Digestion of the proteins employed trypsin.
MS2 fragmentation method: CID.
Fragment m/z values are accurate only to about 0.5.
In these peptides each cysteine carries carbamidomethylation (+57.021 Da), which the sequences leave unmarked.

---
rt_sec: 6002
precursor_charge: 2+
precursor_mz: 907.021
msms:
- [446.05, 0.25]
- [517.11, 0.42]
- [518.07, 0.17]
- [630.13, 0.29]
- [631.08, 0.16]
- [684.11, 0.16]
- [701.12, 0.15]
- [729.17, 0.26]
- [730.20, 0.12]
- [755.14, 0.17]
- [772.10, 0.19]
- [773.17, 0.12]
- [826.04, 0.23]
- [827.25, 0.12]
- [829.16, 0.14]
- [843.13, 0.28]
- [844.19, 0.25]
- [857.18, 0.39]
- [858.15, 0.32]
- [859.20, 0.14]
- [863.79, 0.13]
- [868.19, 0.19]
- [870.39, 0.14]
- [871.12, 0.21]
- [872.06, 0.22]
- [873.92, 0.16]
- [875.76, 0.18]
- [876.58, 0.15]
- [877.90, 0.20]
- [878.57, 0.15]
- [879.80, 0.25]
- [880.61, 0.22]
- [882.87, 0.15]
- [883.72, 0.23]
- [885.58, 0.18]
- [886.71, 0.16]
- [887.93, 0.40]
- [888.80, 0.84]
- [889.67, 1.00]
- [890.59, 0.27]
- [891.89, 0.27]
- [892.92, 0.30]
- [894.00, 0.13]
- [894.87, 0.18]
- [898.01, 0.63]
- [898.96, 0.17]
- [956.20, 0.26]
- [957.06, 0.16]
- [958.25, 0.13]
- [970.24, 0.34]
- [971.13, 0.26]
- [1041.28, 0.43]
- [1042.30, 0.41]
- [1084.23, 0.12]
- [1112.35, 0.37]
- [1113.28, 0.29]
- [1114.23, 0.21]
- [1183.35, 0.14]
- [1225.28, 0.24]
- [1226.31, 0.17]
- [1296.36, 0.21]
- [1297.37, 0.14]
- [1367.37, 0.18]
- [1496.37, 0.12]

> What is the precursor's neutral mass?
Result 1812.027 Da; calc: (m/z − 1.00728) × 2.

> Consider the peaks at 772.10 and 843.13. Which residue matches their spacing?
Delta = 71.03; match: alanine (A) (residue mass 71.04).

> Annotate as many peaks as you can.
446.05: y4; 517.11: y5 +A; 630.13: y6 +I; 729.17: y7 +V; 857.18: y8 +Q; 970.24: y9 +I; 1041.28: y10 +A; 1112.35: y11 +A; 1225.28: y12 +L; 701.12: b6; 772.10: b7 +A; 843.13: b8 +A; 956.20: b9 +I; 1084.23: b10 +Q; 1183.35: b11 +V; 1296.36: b12 +I; 1367.37: b13 +A; 1496.37: b14 +E; 684.11: b6-NH3; 755.14: b7-NH3; 898.01: p-H2O²⁺; 518.07: y5 isotope; 730.20: y7 isotope; 773.17: b7 isotope; 957.06: b9 isotope; 971.13: y9 isotope; 1113.28: y11 isotope; 1226.31: y12 isotope; 1297.37: b12 isotope

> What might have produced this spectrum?
QAQFLLAAIQVIAEAAR
Match confidence: 99%

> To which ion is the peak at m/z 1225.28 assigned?
The peak at m/z 1225.28 is the ion y12, which here means the last 12 residues (LAAIQVIAEAAR), charge 1+.

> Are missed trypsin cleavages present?
Zero missed sites.

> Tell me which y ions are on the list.
y4, y5, y6, y7, y8, y9, y10, y11 and y12.

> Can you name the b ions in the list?
b6, b7, b8, b9, b10, b11, b12, b13 and b14.